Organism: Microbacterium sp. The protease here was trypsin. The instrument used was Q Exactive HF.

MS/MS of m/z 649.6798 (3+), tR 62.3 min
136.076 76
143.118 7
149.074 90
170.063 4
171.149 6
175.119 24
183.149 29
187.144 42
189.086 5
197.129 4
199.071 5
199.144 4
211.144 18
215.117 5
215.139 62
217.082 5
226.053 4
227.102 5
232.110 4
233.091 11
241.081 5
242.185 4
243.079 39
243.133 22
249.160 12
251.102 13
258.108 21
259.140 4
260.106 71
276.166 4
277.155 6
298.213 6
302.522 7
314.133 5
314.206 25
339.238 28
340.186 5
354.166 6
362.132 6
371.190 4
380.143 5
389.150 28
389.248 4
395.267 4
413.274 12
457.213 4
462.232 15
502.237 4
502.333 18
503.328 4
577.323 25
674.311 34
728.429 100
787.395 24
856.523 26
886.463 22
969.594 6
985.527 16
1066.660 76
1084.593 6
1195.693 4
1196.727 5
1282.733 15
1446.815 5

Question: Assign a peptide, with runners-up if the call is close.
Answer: MQELYSEPIKPELITR
Posterior probability: 99%
Other contenders: none

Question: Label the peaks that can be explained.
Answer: imm Y (136.076), y1 (175.119), internal-PI-28 (183.149), internal-SE-28 (189.086), internal-SE-18 (199.071), internal-PI (211.144), internal-SE (217.082), internal-EP (227.102), a2 (232.110), internal-YS-18 (233.091), internal-IK (242.185), b2-17 (243.079), internal-EL (243.133), internal-LY-28 (249.160), internal-YS (251.102), internal-QE (258.108), y2-17 (259.140), b2 (260.106), y2 (276.166), internal-LY (277.155), internal-SEP (314.133), internal-PIK (339.238), internal-EPI (340.186), internal-YSE-18 (362.132), internal-QEL (371.190), internal-YSE (380.143), b3 (389.150), y3 (389.248), y4 (502.333), y6 (728.429), y7 (856.523), y9 (1066.660), y10 (1195.693), y11 (1282.733)
Likely interfering peptide: TIVVVIPDTGER, 2+, precursor 649.87. Ions: b2 (215.139), b3 (314.206), b4 (413.274), y4 (462.232), y6 (674.311), y7 (787.395), y8 (886.463), y9 (985.527), y10 (1084.593)